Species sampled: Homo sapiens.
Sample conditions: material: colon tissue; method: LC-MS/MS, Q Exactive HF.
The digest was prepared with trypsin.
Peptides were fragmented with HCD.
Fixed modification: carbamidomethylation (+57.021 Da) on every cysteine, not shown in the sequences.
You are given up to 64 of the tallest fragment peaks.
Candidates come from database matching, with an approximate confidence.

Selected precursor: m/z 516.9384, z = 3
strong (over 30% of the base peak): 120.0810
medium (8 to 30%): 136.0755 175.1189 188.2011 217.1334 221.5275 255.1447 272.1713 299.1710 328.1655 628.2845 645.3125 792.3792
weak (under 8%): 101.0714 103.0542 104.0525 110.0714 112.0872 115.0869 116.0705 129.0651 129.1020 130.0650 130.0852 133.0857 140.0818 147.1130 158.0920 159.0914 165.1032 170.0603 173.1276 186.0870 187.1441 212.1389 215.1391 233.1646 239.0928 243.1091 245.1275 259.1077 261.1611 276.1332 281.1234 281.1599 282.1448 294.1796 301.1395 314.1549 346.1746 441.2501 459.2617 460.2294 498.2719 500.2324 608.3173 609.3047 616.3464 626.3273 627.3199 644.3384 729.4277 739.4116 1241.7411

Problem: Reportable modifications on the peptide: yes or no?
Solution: No, none.

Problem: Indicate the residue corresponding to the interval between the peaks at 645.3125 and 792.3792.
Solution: The gap comes to 147.0667. The residue that fits is phenylalanine (F), residue mass 147.0684.

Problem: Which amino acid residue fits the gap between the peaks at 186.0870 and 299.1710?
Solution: Subtraction gives 113.0840, which matches the residue mass of leucine or isoleucine (L/I) (113.0841).

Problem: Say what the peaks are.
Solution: 175.1189 y1, 272.1713 y2, 460.2294 y4, 645.3125 y6, 792.3792 y7, 186.0870 b2, 299.1710 b3, 644.3384 b6, 255.1447 y2-NH3, 500.2324 y5-NH3, 628.2845 y6-NH3, 281.1599 b3-H2O, 282.1448 b3-NH3, 626.3273 b6-H2O, 739.4116 b7-H2O, 101.0714 a1, 158.0920 a2, 616.3464 a6, 187.1441 internal-TI-CO, 215.1391 internal-TI, 217.1334 internal-PF-CO, 233.1646 internal-IF-CO, 243.1091 internal-QGG, 245.1275 internal-PF, 261.1611 internal-IF, 276.1332 internal-FQ, 328.1655 internal-PFT-H2O, 346.1746 internal-PFT, 459.2617 internal-LPFT, 104.0525 M immonium, 112.0872 R-NH3 immonium, 120.0810 F immonium

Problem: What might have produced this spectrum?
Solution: QGLPFTIFQGGMPR
Probability correct: 0.99
Alternatives: nothing close

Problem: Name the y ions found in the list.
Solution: y1, y2, y4, y6 and y7.

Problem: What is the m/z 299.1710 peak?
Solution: At m/z 299.1710: b3, corresponding to the first 3 residues (QGL), charge 1+.

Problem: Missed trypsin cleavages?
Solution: It has none.